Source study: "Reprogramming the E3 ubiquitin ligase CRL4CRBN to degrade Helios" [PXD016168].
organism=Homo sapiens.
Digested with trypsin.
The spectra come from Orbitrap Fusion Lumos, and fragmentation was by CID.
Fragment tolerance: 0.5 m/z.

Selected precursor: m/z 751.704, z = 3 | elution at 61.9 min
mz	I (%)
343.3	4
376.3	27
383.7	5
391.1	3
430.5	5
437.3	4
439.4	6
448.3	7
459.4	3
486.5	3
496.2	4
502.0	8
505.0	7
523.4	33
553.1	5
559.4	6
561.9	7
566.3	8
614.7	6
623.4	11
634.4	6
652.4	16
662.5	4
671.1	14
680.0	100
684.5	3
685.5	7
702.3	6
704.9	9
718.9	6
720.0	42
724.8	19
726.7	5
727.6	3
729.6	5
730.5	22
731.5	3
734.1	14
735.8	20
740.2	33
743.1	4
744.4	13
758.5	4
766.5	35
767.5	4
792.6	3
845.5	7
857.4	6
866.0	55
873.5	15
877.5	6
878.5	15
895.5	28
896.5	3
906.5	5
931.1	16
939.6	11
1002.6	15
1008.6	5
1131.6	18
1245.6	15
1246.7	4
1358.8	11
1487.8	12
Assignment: (+229.16)-LSEGQEEENLENEM(+15.99)K(+229.16) (99%)
Elemental formula: C87[13C]8H155N21[15N]2O37S | Theoretical neutral mass: 2252.0884 Da | Intensity explained: 66% | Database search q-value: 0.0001 | Protein: Rab GTPase-binding effector protein 1 (RABEP1, Q15276) | Residues: 161-175 | Organism: Homo sapiens | Measured neutral mass: 2252.090 Da | Residues the ladder does not order: G4-E6
Fragment assignments:
b(10)++: 680.0
b(13)++: 866.0
y(4)+: 766.5
y(2)+: 523.4
y(5)+: 895.5
y(1)+: 376.3
b(8)+: 1131.6
y(3)+: 652.4
b(7)+: 1002.6
b(9)+: 1245.6
y(5)-NH3+: 878.5
b(6)+: 873.5
b(10)-H2O++: 671.1
b(5)+ or b(11)++: 744.4
b(11)+: 1487.8
b(10)+: 1358.8
b(9)++: 623.4
b(14)++: 939.6
b(8)++: 566.3
b(7)++: 502.0
y(7)++: 561.9
a(6)+: 845.5
y(6)++: 505.0
y(5)++: 448.3
y(3)-H2O+: 634.4
b(3)+: 559.4
y(5)-H2O+: 877.5
y(4)++: 383.7
b(2)+: 430.5
y(6)+: 1008.6
y(4)+ iso1: 767.5
b(9)+ iso1: 1246.7
b(1)+: 343.3
y(5)+ iso1: 896.5
b(12)-H2O++: 792.6